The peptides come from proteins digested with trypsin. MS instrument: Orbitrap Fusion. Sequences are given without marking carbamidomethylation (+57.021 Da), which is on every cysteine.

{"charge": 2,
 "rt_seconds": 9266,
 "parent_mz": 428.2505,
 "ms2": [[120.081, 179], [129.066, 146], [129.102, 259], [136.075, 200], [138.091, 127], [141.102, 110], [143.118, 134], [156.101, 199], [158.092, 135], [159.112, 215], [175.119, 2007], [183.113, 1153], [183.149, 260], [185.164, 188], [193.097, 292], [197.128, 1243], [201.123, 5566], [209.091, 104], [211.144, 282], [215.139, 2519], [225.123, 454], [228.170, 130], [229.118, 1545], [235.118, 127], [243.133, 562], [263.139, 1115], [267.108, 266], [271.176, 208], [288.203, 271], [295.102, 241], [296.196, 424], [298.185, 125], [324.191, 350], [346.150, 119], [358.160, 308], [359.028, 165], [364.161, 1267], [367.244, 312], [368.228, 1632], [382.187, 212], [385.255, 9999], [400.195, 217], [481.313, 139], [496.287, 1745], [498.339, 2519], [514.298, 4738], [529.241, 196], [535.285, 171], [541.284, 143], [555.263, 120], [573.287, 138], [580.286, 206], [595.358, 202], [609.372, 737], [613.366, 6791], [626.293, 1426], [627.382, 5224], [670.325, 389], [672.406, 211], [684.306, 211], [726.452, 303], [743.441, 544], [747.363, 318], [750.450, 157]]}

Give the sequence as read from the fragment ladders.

Given a precursor m/z of 428.2505 and a charge of 2+, the neutral mass equals 854.486 Da.

y series, C-terminal end first, starting from the mass of water plus a proton (19.018):
y1 175.119: +156.101 = R
y2 288.203: +113.084 = L/I
y3 385.255: +97.052 = P
y4 498.339: +113.084 = L/I
y5 627.382: +129.043 = E
Step from the final y ion to the whole peptide (MH+): 228.11 = perhaps D + L/I, or E + V, or M + P (order unknown)

The b series is read from the N-terminus and starts from a proton (1.007):
b2 229.118: +228.111 = perhaps D + L/I, or E + V, or M + P (order unknown)
b3 358.160: +129.042 = E

Combined: (228.111 Da)ELPLR. These steps give only the mass of each gap. L stands for leucine or isoleucine, which have the same mass.

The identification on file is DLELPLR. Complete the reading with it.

228.111 Da is DL, whose residues add up to 228.111.
The peptide's calculated mass is 854.486 Da.

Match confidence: high
Ions assigned: y1-NH3+ = 158.092; y1+ = 175.119; internal LP-CO = 183.149; a2+ = 201.123; internal LP = 211.144; internal LE-CO = 215.139; internal LE-H2O = 225.123; b2+ = 229.118; internal LE = 243.133; y2-NH3+ = 271.176; y2+ = 288.203; b3+ = 358.160; y3-H2O+ = 367.244; y3-NH3+ = 368.228; y3+ = 385.255; y4-NH3+ = 481.313; y4+ = 498.339; y5-H2O+ = 609.372; y5+ = 627.382